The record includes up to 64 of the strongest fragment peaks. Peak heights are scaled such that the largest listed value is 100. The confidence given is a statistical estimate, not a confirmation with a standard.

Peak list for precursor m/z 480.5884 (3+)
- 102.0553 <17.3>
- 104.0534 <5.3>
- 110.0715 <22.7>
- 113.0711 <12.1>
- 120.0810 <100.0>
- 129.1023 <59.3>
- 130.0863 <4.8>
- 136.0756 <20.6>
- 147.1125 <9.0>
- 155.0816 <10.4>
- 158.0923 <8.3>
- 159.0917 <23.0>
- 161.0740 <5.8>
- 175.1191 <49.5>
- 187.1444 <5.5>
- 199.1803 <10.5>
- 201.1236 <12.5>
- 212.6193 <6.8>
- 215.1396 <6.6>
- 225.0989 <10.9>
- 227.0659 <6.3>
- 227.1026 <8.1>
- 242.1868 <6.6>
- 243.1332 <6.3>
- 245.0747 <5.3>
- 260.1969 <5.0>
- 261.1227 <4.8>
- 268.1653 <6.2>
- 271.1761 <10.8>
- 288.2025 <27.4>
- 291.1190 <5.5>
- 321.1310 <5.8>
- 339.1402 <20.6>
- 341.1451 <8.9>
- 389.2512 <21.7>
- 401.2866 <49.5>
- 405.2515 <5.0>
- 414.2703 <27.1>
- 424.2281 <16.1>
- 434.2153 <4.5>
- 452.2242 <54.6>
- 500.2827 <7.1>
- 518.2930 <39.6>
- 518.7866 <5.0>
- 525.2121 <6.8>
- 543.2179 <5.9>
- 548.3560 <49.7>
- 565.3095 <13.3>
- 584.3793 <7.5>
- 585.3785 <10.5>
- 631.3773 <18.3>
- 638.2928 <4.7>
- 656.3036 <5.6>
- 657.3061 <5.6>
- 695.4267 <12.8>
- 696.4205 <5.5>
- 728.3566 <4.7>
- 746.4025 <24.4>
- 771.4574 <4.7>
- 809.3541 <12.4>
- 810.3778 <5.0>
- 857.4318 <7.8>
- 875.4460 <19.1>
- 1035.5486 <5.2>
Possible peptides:
- HSNILEDLETLR, 0.99
Mods: none; Monoisotopic mass: 1438.7416 Da; Precursor error: +1.2 ppm; Observed mass: 1438.743 Da
Peak assignments:
y1	175.1191
y2	288.2025
y3	389.2512
y4	518.2930
y5	631.3773
y6	746.4025
y7	875.4460
b2	225.0989
b3	339.1402
b4	452.2242
b5	565.3095
y1-NH3	158.0923
y2-NH3	271.1761
y4-H2O	500.2827
y7-H2O	857.4318
b3-H2O	321.1310
b4-H2O	434.2153
a4	424.2281
Imm-E	102.0553
Imm-H	110.0715

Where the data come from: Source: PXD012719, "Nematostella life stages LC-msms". Source species: Nematostella vectensis. Cleaved with trypsin. Fragmentation by HCD; spectra measured on Q Exactive.